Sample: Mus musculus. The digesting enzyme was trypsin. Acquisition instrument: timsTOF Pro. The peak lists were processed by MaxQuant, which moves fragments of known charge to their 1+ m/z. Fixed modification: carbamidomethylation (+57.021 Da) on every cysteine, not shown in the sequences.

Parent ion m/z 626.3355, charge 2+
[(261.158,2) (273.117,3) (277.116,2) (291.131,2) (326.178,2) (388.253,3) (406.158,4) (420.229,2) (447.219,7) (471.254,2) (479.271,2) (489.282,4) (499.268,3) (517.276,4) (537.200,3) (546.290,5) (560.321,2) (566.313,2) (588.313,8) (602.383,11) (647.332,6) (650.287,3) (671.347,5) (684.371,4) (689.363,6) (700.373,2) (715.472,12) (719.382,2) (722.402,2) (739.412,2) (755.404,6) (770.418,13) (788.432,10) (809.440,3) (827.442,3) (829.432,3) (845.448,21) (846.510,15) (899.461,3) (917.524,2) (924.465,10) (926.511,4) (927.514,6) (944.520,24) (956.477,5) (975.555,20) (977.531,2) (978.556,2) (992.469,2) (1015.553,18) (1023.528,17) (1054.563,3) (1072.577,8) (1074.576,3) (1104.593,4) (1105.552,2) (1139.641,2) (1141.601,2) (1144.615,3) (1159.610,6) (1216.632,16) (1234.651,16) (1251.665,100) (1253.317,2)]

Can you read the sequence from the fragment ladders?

The precursor ion at m/z 626.3355 carries charge 2+, so its neutral mass is 1250.656 Da.

For the y series, read from the C-terminus and start from water plus a proton (19.018):
y? 388.253: +369.235 = a gap, left open
y? 602.383: +214.130 = possibly L/I + T (order not shown)
y? 715.472: +113.089 = L/I
y? 846.510: +131.038 = M
y? 975.555: +129.045 = E
y? 1104.593: +129.038 = E
Taking the last y ion from MH+ leaves 147.07 = F

From a start of one proton (1.007), the b ions read from the N-terminal end:
b2 277.116: +276.109 = possibly E + F (order not shown)
b3 406.158: +129.042 = E
b4 537.200: +131.042 = M
b5 650.287: +113.087 = L/I
b7 992.469: +342.182 = possibly R + W (order not shown)
b8 1105.552: +113.083 = L/I
Interval from the last b ion to the full peptide (MH+ less H2O): 128.10 = K

Across the two ladders, b 992.469 to the complement of y 388.253: 128.05 = Q

Result: FEEML<214.130>QLK, incomplete where a mass is shown. Leu and Ile weigh the same, so both are written L.

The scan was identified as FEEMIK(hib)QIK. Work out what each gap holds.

K(hib) accounts for the 214.130 gap (calc. 214.132).
Whole peptide: calculated 1250.658 Da, measured 1250.656.

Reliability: highly likely
What each peak is:
| m/z | ion |
|---|---|
| 277.12 | b2 |
| 388.25 | y3 |
| 406.16 | b3 |
| 479.27 | y7-18^2 |
| 537.20 | b4 |
| 602.38 | y4 |
| 650.29 | b5 |
| 715.47 | y5 |
| 846.51 | y6 |
| 975.56 | y7 |
| 992.47 | b7 |
| 1104.59 | y8 |
| 1105.55 | b8 |
| 1251.67 | prec |